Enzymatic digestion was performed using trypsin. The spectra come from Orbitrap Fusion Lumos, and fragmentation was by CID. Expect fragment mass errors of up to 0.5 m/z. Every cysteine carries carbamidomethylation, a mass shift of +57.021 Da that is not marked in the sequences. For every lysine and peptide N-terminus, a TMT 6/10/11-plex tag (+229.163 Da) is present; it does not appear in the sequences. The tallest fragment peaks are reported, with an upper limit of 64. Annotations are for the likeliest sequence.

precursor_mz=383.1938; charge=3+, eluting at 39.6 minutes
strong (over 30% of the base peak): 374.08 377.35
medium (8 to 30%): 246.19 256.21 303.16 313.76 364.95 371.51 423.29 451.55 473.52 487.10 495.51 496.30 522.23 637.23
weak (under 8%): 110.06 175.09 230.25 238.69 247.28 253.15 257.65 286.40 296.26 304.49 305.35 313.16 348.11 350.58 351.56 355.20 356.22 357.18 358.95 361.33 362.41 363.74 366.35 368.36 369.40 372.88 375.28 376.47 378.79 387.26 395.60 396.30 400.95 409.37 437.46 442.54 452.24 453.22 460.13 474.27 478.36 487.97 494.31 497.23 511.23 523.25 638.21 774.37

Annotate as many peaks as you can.
377.35 p-H2O³⁺ | 374.08 y3 | 313.76 y5²⁺ | 256.21 y4²⁺ | 637.23 b3 | 522.23 b2 | 451.55 b5²⁺ | 246.19 y2 | 487.10 b6²⁺ | 175.09 y1 | 523.25 b2 13C | 638.21 b3 13C | 511.23 y4 | 774.37 b4 | 110.06 imm(H)

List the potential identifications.
YEDHQAR (98%)

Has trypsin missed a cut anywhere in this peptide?
It has none.

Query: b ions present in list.
b2, b3, b4, b5 and b6.